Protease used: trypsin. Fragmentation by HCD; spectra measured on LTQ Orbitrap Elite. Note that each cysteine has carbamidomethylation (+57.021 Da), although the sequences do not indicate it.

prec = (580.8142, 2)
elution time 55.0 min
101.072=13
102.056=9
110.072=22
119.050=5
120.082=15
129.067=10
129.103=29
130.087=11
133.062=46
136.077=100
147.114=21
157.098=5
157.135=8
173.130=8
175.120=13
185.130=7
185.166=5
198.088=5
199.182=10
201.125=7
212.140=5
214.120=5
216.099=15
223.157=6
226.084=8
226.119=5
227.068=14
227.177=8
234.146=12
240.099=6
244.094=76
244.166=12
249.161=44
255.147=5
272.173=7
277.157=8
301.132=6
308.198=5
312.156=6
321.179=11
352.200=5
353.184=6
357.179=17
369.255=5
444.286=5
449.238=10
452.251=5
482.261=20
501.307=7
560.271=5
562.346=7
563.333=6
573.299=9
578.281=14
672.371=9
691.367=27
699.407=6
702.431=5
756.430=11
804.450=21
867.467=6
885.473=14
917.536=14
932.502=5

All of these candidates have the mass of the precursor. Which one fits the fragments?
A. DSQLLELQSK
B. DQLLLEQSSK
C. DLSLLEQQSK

B; DQLLLEQSSK. Match counts for b and y ions: 2 for A, 10 for B and 3 for C.

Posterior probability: 99%
Peaks accounted for:
147.11: y1 +K
234.15: y2 +S
321.18: y3 +S
449.24: y4 +Q
578.28: y5 +E
691.37: y6 +L
804.45: y7 +L
917.54: y8 +L
244.09: b2 +DQ
357.18: b3 +L
129.10: y1-H2O
130.09: y1-NH3
560.27: y5-H2O
226.08: b2-H2O
227.07: b2-NH3
452.25: b4-H2O
216.10: a2
101.07: Q immonium
102.06: E immonium